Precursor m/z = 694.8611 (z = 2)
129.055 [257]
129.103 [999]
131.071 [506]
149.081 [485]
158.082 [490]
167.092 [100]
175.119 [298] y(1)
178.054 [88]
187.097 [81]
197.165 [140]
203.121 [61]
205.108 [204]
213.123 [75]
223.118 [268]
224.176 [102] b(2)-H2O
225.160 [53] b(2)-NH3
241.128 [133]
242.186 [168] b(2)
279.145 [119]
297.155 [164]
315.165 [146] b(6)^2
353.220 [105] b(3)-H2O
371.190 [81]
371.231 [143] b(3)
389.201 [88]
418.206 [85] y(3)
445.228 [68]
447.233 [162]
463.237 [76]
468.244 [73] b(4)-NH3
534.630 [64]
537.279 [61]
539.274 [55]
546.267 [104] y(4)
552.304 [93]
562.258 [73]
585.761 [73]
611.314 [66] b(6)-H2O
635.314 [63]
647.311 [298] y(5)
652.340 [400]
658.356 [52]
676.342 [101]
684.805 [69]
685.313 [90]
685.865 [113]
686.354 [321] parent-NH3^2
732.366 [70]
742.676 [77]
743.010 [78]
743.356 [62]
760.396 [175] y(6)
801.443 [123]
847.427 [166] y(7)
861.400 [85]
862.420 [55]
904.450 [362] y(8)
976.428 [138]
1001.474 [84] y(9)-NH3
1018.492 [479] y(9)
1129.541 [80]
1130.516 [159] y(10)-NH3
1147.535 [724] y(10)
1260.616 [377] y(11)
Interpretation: KLENGSITQNER 0.99
Modified residues: none
Theoretical neutral mass: 1387.7056 Da
Error: +1.5 ppm
Bond coverage: 10 of 11
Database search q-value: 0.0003
Protein: Inositol 1,4,5-trisphosphate-gated calcium channel ITPR2 (Itpr2, Q9Z329)
Species: Mus musculus
Order taken from the database: N10-E11

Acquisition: Sample organism: Mus musculus. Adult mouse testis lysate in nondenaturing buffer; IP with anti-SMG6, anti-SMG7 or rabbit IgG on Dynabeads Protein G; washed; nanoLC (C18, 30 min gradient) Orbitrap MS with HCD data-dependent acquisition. The sample: material: testis lysate; treatment: immunoprecipitation with anti-SMG7. The protease here was trypsin. Instrument = LTQ Orbitrap Elite; fragmentation = HCD.